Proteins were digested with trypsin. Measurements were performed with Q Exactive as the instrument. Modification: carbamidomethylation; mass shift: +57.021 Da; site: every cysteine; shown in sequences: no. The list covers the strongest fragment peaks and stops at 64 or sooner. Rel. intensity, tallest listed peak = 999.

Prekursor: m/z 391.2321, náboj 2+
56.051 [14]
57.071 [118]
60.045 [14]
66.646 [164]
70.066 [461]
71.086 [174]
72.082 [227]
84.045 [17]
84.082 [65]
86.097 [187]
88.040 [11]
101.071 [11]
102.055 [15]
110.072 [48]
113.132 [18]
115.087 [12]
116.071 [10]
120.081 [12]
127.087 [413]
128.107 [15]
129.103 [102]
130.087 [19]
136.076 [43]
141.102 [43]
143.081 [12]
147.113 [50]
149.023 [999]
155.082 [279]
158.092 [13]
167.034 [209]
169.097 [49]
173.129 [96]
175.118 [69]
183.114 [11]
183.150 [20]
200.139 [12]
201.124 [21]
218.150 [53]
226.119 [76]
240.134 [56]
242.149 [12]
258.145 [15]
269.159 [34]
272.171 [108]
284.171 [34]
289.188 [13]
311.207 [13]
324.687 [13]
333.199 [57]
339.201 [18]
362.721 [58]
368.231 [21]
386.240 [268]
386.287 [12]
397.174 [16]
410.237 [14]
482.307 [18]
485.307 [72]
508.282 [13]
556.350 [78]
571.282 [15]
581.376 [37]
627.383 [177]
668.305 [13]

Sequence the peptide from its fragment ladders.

The precursor sits at m/z 391.2321 with charge 2+, so the neutral mass is 780.450 Da.

y ladder (C-terminus first), start = water + proton (19.018):
y1 147.113: +128.095 = K
y2 218.150: +71.037 = A
y3 289.188: +71.038 = A
y4 386.240: +97.052 = P
y5 485.307: +99.067 = V
y6 556.350: +71.043 = A
y7 627.383: +71.033 = A
Delta (MH+ - last y): 154.07 = possibly G + P (order not shown)

In the b series, reading runs from the N-terminus and begins at a proton (1.007):
b2 155.082: +154.075 = possibly G + P (order not shown)
b3 226.119: +71.037 = A

Putting the steps together: <gap 154.075>AAVPAAK. This is not a full sequence.

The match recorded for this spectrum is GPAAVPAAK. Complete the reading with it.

The gap of 154.075 is GP, calculated 154.074.
The whole peptide comes to 780.449 Da, against 780.450 measured.

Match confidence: 95%
Assignments: Imm-P 70.066; a2 127.087; b2 155.082; y4 386.240; Imm-V 72.082; y7 627.383; y1-18 129.103; y6 556.350; b3 226.119; y5 485.307; Imm-K-17 84.082; y8^2+ 362.721; internal PAA 240.134; y2 218.150; y1 147.113; internal PA 169.097; internal PA-28 141.102; y2-17 201.124; y4-18 368.231; y1-17 130.087; internal PAAV 339.201; y3 289.188; internal AAV 242.149; internal AA 143.081; internal AA-28 115.087; y2-18 200.139